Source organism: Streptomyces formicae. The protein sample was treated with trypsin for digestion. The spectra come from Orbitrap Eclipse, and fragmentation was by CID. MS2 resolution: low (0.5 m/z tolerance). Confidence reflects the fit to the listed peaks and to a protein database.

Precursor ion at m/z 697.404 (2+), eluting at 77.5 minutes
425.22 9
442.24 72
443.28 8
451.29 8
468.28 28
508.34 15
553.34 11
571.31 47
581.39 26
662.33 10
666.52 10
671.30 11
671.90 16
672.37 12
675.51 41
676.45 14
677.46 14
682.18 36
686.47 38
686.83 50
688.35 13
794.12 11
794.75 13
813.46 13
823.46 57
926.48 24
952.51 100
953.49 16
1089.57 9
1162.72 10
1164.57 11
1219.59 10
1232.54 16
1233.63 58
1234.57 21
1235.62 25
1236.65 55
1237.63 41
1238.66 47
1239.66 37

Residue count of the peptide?
Number of residues: 9.

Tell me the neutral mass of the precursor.
1392.793 Da, where the mass equals 2 times (m/z − 1.00728).

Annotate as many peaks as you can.
425.22 → y4-NH3
442.24 → y4
443.28 → y4 M+1
468.28 → b1
553.34 → a2
571.31 → y5
581.39 → b2
666.52 → a3
688.35 → precursor-H2O²⁺
813.46 → y7
823.46 → b4
926.48 → y8
952.51 → b5
953.49 → b5 M+1
1162.72 → b7
1219.59 → b8

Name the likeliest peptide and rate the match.
[+304.2071]-YLLEEPLGR
ID confidence: 0.99
Alternatives: nothing close

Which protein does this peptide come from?
non-specific serine/threonine protein kinase (J4032_31850, A0ABY3WXB3), residues 8 to 16; number of other genes with the same peptide: 1.

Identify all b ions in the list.
b1, b2, b4, b5, b7 and b8.

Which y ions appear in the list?
y4, y5, y7 and y8.

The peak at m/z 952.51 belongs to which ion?
The ion observed at m/z 952.51 is b5. It represents the first 5 residues (YLLEE), charge 1+.